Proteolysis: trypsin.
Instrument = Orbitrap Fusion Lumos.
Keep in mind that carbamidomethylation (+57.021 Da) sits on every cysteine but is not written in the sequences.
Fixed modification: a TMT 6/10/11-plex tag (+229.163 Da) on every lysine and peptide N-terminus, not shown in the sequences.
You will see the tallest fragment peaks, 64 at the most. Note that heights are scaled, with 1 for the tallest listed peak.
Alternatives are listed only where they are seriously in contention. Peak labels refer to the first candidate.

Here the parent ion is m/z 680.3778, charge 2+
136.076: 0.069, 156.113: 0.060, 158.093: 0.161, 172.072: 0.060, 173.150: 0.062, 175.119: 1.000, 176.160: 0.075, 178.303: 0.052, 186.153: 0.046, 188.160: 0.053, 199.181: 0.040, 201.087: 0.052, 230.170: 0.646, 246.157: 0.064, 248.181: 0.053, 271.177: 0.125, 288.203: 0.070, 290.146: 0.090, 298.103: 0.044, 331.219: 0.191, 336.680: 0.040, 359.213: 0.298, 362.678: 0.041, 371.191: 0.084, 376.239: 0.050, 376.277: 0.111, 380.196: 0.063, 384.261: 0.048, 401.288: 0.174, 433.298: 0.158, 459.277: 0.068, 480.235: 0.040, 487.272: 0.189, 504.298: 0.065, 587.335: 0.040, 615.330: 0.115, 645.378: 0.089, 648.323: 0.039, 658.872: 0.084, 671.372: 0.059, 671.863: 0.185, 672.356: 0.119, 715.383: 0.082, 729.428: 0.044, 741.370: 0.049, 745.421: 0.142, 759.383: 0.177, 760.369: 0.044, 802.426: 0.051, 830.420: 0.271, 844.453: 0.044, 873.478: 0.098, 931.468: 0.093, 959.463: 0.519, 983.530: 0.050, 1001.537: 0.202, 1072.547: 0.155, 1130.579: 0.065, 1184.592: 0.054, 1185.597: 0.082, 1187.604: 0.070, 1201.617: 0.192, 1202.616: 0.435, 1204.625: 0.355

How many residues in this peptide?
It contains 10 residues.

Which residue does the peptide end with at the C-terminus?
Arginine (R).

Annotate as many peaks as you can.
  175.119 y1+ +R
  288.203 y2+ +L
  401.288 y3+ +L
  745.421 y7+
  873.478 y8+ +Q
  1001.537 y9+ +Q
  359.213 b1+ +E
  487.272 b2+ +Q
  615.330 b3+ +Q
  672.356 b4+ +G
  759.383 b5+ +S
  830.420 b6+ +A
  959.463 b7+ +E
  1072.547 b8+ +L
  158.093 y1-NH3+
  271.177 y2-NH3+
  384.261 y3-NH3+
  983.530 y9-H2O+
  741.370 b5-H2O+
  331.219 a1+
  459.277 a2+
  587.335 a3+
  802.426 a6+
  931.468 a7+
  671.372 parent-H2O++
  671.863 parent-NH3++
  201.087 int(AE)
  230.170 whole tag

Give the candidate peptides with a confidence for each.
  EQQGSAELLR | 99%

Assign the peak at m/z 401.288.
m/z 401.288 = y3+; the last 3 residues (LLR), charge 1+.

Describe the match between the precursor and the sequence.
The calculated m/z comes out at 680.3751, for an error of +3.9 ppm.